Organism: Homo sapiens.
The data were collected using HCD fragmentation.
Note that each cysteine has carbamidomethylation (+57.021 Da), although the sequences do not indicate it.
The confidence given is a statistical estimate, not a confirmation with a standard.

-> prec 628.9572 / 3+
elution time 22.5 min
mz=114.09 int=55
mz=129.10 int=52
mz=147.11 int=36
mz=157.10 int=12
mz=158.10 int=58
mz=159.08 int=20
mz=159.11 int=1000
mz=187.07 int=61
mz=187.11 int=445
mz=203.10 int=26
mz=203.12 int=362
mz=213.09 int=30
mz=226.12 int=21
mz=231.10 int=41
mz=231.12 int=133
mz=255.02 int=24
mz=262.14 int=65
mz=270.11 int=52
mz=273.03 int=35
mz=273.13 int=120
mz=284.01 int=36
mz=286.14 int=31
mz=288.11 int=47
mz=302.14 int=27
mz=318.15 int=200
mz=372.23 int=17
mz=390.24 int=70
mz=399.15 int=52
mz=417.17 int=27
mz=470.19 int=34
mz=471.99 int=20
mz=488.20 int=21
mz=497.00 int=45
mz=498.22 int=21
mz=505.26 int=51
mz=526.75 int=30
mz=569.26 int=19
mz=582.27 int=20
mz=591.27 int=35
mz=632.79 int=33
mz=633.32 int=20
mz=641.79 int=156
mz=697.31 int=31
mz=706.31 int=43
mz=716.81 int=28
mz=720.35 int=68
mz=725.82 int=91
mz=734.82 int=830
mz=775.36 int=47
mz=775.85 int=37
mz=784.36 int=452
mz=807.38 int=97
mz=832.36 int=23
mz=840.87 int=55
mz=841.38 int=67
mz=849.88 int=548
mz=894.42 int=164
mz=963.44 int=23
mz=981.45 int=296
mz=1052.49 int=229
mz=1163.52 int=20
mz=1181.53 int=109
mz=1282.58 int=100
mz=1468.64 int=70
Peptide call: SVMVGETEASSSSQDKDK (prob. 99%)
PTMs: none; Theoretical neutral mass: 1883.8419 Da; Mass error: +4.2 ppm; Intensity explained: 89%; Species: Homo sapiens; Measured neutral mass: 1883.850 Da; Residues the ladder does not order: S1-V2
Fragment assignments: y1 147.11, y2 262.14, y3 390.24, y4 505.26, y5 633.32, y6 720.35, y7 807.38, y8 894.42, y9 981.45, y10 1052.49, y10^2 526.75, y11 1181.53, y11^2 591.27, y12 1282.58, y12^2 641.79, y13^2 706.31, y14 1468.64, y14^2 734.82, y15^2 784.36, y16^2 849.88, b2 187.11, b3 318.15, y1-18 129.10, y9-18 963.44, y11-18 1163.52, y11-18^2 582.27, y12-18^2 632.79, y13-18^2 697.31, y14-18^2 725.82, y15-18^2 775.36, y15-17^2 775.85, y16-18^2 840.87, a2 159.11, int(VG) 157.10, int(AS) 159.08, int(GE) 187.07, int(ET-28) 203.10, int(VM-28) 203.12, int(ET-18) 213.09, int(ET) 231.10, int(VM) 231.12, int(VGE) 286.14, int(TEA) 302.14, y16-18^2 13C 841.38